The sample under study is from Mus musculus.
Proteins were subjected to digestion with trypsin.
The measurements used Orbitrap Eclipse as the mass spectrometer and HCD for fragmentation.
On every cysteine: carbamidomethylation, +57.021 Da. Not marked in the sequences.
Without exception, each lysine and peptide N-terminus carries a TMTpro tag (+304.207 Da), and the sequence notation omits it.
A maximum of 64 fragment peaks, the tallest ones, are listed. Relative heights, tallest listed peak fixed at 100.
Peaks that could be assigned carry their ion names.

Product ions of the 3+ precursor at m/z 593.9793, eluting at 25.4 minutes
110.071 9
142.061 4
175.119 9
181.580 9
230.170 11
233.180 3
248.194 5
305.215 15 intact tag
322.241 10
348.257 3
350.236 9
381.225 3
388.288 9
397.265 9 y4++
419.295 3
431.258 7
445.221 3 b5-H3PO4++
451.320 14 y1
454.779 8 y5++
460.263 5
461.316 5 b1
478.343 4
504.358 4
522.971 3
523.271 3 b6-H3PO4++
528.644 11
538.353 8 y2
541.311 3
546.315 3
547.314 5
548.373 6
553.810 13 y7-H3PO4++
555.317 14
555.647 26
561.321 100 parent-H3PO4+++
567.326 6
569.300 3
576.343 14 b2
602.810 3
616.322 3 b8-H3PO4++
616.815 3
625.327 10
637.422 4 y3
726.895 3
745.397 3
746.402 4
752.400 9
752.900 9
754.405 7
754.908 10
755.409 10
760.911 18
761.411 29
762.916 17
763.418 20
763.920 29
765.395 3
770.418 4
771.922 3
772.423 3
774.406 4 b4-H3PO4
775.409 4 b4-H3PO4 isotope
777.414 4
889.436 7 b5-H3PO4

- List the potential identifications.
  RDS(+79.97)EDRVSK, probability 99%